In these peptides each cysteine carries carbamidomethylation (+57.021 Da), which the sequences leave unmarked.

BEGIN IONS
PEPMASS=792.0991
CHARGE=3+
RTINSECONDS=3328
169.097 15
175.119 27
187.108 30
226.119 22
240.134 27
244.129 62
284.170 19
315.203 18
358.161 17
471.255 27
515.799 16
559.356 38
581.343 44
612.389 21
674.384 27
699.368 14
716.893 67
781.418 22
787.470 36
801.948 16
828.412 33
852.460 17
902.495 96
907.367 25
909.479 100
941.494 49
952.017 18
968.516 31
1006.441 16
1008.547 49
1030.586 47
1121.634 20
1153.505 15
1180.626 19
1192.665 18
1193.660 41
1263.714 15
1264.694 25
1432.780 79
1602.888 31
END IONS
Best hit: SVGVSLTQPELAALVGAAEPTVHK (good)
Molecular formula: C105H176N28O34
Monoisotopic mass: 2373.2904 Da
Precursor error: -6.3 ppm
Backbone bonds with an ion: 12 of 23
Protein: Transcriptional regulator with cyclic nucleotide-binding domain (CrP/Fnr-family) (FRAAL1768, Q0RPV9)
Organism: Frankia alni
Identified fragments:
169.10: b2-H2O
187.11: b2
226.12: b3-H2O
244.13: b3
284.17: y2
581.34: y5
781.42: y7
801.95: y16^2+
852.46: y8
909.48: y9
1008.55: y10
1121.63: y11
1192.67: y12
1263.71: y13
1602.89: y16
Probable second peptide in the scan: KDAGVLDEIPAAYKDIDTVLAR, charge 3, m/z 791.76; its peaks: y1 175.12, b5 471.26, y5 559.36, y6 674.38, b7 699.37, y7 787.47, b8 828.41, y8 902.50, b9 941.49, y9 1030.59, b12 1180.63, y10 1193.66, y11 1264.69, y13 1432.78

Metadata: The specimen is from Frankia alni ACN14a. Sample details: strain: ACN14a. The enzyme used for digestion was trypsin. Instrument | Q Exactive.